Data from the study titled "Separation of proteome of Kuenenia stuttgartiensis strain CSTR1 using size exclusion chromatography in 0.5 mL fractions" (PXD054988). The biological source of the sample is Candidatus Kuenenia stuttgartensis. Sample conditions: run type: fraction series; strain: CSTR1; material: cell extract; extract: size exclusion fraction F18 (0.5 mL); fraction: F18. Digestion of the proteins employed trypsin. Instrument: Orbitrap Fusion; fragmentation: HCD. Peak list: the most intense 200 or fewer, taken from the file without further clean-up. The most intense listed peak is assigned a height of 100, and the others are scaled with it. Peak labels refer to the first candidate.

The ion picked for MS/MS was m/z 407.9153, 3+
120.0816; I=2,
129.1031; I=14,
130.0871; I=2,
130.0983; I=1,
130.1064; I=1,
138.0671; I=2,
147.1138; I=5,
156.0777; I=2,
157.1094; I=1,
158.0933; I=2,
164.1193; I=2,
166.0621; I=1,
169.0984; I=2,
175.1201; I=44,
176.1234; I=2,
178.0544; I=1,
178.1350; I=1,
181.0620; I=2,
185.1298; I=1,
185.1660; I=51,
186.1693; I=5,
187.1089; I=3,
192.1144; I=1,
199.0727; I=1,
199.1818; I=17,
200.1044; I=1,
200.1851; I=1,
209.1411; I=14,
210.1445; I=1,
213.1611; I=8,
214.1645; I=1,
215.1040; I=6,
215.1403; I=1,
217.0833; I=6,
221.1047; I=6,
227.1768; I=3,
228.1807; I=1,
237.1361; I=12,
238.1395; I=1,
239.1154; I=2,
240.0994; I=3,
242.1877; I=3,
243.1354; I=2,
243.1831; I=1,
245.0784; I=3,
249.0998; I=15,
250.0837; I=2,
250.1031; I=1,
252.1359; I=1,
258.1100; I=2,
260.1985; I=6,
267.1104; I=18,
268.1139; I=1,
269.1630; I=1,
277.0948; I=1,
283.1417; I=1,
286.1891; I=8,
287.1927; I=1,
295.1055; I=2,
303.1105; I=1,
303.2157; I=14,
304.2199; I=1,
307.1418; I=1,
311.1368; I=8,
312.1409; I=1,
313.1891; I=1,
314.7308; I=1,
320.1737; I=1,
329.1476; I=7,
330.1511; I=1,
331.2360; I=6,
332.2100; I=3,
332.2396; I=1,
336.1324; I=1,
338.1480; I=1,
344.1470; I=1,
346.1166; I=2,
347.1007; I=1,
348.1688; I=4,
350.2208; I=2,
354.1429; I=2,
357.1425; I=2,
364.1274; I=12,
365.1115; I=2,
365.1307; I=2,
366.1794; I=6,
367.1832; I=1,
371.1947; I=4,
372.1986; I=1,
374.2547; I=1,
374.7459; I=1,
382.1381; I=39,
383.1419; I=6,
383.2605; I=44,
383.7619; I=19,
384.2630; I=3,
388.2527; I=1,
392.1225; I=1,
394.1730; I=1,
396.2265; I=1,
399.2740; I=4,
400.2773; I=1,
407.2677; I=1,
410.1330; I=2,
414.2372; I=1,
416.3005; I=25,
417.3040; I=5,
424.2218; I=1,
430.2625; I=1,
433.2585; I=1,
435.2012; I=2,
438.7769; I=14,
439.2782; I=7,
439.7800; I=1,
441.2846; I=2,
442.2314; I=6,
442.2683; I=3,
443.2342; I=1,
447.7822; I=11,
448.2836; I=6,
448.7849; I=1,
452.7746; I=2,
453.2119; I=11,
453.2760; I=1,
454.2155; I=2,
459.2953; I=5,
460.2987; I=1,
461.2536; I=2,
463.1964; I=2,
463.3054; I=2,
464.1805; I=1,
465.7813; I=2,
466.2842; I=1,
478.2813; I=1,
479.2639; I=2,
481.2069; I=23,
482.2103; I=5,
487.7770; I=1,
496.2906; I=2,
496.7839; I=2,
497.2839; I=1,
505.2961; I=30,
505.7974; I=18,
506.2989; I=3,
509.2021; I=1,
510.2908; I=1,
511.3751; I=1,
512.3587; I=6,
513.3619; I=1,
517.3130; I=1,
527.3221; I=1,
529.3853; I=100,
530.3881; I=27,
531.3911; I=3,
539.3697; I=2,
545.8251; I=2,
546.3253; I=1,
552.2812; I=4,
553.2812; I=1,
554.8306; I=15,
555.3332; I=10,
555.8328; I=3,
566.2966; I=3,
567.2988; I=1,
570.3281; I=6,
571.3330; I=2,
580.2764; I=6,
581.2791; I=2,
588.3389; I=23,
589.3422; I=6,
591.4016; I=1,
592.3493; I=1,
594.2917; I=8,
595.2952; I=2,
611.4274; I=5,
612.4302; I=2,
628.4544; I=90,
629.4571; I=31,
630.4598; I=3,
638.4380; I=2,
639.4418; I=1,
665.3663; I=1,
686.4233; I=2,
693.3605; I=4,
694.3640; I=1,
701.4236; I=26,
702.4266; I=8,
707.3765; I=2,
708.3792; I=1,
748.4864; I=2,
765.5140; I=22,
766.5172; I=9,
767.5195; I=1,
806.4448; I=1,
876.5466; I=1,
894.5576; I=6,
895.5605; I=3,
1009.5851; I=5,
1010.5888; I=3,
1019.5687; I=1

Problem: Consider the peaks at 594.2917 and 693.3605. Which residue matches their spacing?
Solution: With a residue mass of 99.0684, valine (V) matches the gap of 99.0688.

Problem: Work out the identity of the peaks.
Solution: 175.1201 = y1 +R, 303.2157 = y2 +K, 416.3005 = y3 +I, 529.3853 = y4 +L, 628.4544 = y5 +V, 314.7308 = y5^2, 765.5140 = y6 +H, 383.2605 = y6^2, 894.5576 = y7 +E, 447.7822 = y7^2, 1009.5851 = y8 +D, 505.2961 = y8^2, 554.8306 = y9^2 +V, 213.1611 = b2 +LV, 594.2917 = b5 +DEH, 693.3605 = b6 +V, 806.4448 = b7 +L, 157.1094 = y1-18, 158.0933 = y1-17, 286.1891 = y2-17, 399.2740 = y3-17, 511.3751 = y4-18, 512.3587 = y4-17, 611.4274 = y5-17, 748.4864 = y6-17, 374.7459 = y6-17^2, 876.5466 = y7-18, 438.7769 = y7-18^2, 496.2906 = y8-18^2, 496.7839 = y8-17^2, 545.8251 = y9-18^2, 185.1660 = a2, 566.2966 = a5, 665.3663 = a6, 187.1089 = int(VD-28), 199.1818 = int(LI-28), 209.1411 = int(HV-28), 215.1040 = int(VD), 217.0833 = int(DE-28), 227.1768 = int(LI), 237.1361 = int(HV), 239.1154 = int(EH-28), 242.1877 = int(IK), 245.0784 = int(DE), 249.0998 = int(EH-18), 267.1104 = int(EH), 344.1470 = int(VDE), 348.1688 = int(EHV-18), 350.2208 = int(HVL), 364.1274 = int(DEH-18), 366.1794 = int(EHV), 382.1381 = int(DEH), 463.3054 = int(HVLI), 479.2639 = int(EHVL), 481.2069 = int(VDEH), 176.1234 = y1+i, 186.1693 = a2+i, 200.1851 = int(LI-28)+i, 210.1445 = int(HV-28)+i, 214.1645 = b2+i, 228.1807 = int(LI)+i, 238.1395 = int(HV)+i, 250.1031 = int(EH-18)+i, 268.1139 = int(EH)+i, 287.1927 = y2-17+i, 304.2199 = y2+i, 365.1307 = int(DEH-18)+i, 367.1832 = int(EHV)+i, 383.1419 = int(DEH)+i, 383.7619 = y6^2+i, 384.2630 = y6^2+2i, 400.2773 = y3-17+i, 417.3040 = y3+i, 439.2782 = y7-18^2+i, 439.7800 = y7-18^2+2i, 448.2836 = y7^2+i, 448.7849 = y7^2+2i, 482.2103 = int(VDEH)+i, 497.2839 = y8-17^2+i, 505.7974 = y8^2+i, 506.2989 = y8^2+2i, 513.3619 = y4-17+i, 530.3881 = y4+i, 531.3911 = y4+2i, 546.3253 = y9-18^2+i, 555.3332 = y9^2+i, 555.8328 = y9^2+2i, 567.2988 = a5+i, 595.2952 = b5+i, 612.4302 = y5-17+i, 629.4571 = y5+i, 630.4598 = y5+2i, 694.3640 = b6+i, 766.5172 = y6+i, 767.5195 = y6+2i, 895.5605 = y7+i, 1010.5888 = y8+i

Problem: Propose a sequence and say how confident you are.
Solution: LVDEHVLIKR
Estimated probability: 0.99

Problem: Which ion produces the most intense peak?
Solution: The annotation at m/z 529.3853 is y4, which stands for the last 4 residues (LIKR), charge 1+.

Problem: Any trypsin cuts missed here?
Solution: 1; cleavage was missed after K9.

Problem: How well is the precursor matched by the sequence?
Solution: A theoretical m/z of 407.9153 puts the error at 0.0 ppm.